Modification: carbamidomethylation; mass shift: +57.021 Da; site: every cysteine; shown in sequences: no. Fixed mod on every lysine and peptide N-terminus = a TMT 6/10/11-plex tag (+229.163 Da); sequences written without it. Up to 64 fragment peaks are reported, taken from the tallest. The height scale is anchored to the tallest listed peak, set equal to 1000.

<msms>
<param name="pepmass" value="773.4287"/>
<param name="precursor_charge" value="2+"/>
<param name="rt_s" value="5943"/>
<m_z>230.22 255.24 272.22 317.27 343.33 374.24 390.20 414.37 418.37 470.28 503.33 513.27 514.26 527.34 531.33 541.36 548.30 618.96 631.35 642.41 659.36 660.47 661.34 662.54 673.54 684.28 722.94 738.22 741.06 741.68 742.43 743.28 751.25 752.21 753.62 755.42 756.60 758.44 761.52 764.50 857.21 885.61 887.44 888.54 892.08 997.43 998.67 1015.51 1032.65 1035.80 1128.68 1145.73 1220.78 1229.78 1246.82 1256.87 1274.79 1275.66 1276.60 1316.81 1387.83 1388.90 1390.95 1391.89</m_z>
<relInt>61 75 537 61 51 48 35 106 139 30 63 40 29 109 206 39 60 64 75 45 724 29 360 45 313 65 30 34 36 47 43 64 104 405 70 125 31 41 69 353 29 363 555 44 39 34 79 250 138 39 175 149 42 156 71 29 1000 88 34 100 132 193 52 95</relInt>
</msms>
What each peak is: {"y2": 272.22, "y5": 661.34, "y7": 887.44, "y8": 1015.51, "y9": 1128.68, "y10": 1229.78, "b1": 317.27, "b2": 418.37, "b3": 531.33, "b4": 659.36, "b6": 885.61, "b7": 1032.65, "b8": 1145.73, "b9": 1274.79, "y2-NH3": 255.24, "y8-NH3": 998.67, "b3-H2O": 513.27, "b4-NH3": 642.41, "b9-H2O": 1256.87, "a2": 390.20, "a3": 503.33, "a4": 631.35, "a9": 1246.82, "parent-H2O++": 764.50, "b4 isotope": 660.47, "y7 isotope": 888.54, "b9 isotope": 1275.66}
Rank 1: STIQPEFLEPR - 99%
Mods: only the fixed ones; Error: +1.7 ppm; Explained intensity: 67%; Cleavages seen: 8 of 10; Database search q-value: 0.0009; Protein match: Cation Diffusion Facilitator (PAPYR_6479, A0ABQ8UFA7); Protein positions: 386-396; Neutral mass: 1544.843 Da; Specificity: one end was not made by the enzyme; Residues the ladder does not order: P5-E6, P10-R11

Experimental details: In terms of species, the sample is from Paratrimastix pyriformis. Sample conditions: material: cells; tmt channels: differential centrifugation subcellular fractions (LOPIT). The proteins were cleaved with trypsin. Recorded with CID fragmentation (instrument: Orbitrap Fusion). Fragment masses are of low resolution, good to about 0.5 m/z.